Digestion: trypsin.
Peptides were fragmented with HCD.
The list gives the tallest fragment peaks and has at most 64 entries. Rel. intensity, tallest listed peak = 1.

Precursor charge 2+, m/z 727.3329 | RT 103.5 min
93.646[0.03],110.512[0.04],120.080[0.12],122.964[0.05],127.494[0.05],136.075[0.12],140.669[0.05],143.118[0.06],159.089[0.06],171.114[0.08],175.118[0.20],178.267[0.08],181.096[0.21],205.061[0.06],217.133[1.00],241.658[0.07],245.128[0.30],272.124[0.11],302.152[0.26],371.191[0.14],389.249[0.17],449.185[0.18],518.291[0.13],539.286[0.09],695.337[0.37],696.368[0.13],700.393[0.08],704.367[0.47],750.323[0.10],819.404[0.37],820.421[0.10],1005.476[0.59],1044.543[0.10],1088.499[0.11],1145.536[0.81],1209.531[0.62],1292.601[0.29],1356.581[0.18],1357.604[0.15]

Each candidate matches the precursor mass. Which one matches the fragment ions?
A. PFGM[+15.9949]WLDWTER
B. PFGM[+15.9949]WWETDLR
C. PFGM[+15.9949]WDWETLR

Chosen: C (PFGM[+15.9949]WDWETLR). The matched b and y ions number 8 for A, 8 for B and 10 for C.

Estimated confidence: 99%
Fragment matches:
mz,ion
175.12,y1
389.25,y3
518.29,y4
704.37,y5
819.40,y6
1005.48,y7
1209.53,y9
245.13,b2
302.15,b3
449.19,b4
1145.54,y9-CH4SO
1292.60,y10-CH4SO
217.13,a2
120.08,immonium F
159.09,immonium W